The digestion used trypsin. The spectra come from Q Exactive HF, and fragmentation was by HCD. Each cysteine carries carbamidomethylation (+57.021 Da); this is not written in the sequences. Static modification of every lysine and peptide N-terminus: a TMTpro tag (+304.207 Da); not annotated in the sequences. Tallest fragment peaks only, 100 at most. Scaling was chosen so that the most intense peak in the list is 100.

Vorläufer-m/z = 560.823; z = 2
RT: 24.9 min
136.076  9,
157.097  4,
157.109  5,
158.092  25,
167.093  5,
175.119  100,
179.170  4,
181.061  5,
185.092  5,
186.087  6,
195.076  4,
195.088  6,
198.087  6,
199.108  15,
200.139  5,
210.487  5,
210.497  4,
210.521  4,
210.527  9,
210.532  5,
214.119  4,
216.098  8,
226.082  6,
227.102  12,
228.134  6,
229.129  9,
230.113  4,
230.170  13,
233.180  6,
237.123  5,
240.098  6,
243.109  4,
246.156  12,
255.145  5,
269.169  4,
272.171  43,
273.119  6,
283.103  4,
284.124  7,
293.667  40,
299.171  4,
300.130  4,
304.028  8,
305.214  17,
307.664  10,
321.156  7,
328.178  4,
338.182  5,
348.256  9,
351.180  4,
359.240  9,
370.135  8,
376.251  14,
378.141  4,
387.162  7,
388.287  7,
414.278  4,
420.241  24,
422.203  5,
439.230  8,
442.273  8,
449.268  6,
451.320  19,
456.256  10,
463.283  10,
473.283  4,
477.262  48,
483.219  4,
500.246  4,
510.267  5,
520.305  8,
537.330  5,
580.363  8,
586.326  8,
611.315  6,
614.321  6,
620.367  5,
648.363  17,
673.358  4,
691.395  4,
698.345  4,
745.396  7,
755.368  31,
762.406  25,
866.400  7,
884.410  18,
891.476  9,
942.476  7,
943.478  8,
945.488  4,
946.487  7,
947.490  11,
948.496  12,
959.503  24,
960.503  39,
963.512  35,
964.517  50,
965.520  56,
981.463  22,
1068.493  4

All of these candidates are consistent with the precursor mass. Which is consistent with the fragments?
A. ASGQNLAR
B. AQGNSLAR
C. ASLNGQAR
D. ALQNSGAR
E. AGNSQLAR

Candidate A.

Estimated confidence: 0.99
Assignments:
m/z 157.109: y1-H2O
m/z 158.092: y1-NH3
m/z 175.119: y1
m/z 229.129: y2-NH3
m/z 246.156: y2
m/z 273.119: internal SGQ
m/z 299.171: internal NLA
m/z 300.130: internal GQN
m/z 305.214: intact tag
m/z 348.256: a1
m/z 359.240: y3
m/z 376.251: b1
m/z 387.162: internal SGQN
m/z 456.256: y4-NH3
m/z 463.283: b2
m/z 473.283: y4
m/z 520.305: b3
m/z 620.367: a4
m/z 648.363: b4
m/z 745.396: y7
m/z 762.406: b5